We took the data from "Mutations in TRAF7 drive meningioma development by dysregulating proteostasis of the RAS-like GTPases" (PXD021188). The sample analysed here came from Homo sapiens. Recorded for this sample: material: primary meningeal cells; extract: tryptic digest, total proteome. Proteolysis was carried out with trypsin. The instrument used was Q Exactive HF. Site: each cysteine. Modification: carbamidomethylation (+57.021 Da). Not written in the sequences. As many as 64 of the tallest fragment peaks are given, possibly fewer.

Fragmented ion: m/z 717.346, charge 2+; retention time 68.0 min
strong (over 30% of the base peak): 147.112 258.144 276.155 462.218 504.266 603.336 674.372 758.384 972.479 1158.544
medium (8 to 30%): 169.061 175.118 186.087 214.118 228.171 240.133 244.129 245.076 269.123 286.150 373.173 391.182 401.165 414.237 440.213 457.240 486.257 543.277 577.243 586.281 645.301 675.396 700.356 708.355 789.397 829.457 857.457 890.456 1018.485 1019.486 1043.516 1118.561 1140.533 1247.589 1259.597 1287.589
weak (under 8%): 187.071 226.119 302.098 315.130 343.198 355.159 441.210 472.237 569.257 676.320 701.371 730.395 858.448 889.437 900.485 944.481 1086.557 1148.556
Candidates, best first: {"ERVMEIVDADEK": 0.90}
Intensity explained: 55%
Measured neutral mass: 1432.677 Da
Ions assigned: 147.112 y1; 276.155 y2; 391.182 y3; 462.218 y4; 577.243 y5; 676.320 y6; 789.397 y7; 1148.556 y10; 286.150 b2; 645.301 b5; 758.384 b6; 857.457 b7; 972.479 b8; 1043.516 b9; 1158.544 b10; 1287.589 b11; 258.144 y2-H2O; 373.173 y3-H2O; 269.123 b2-NH3; 1140.533 b10-H2O; 829.457 a7; 944.481 a8; 1259.597 a11; 187.071 internal DA; 245.076 internal DE; 302.098 internal DAD; 401.165 internal VDAD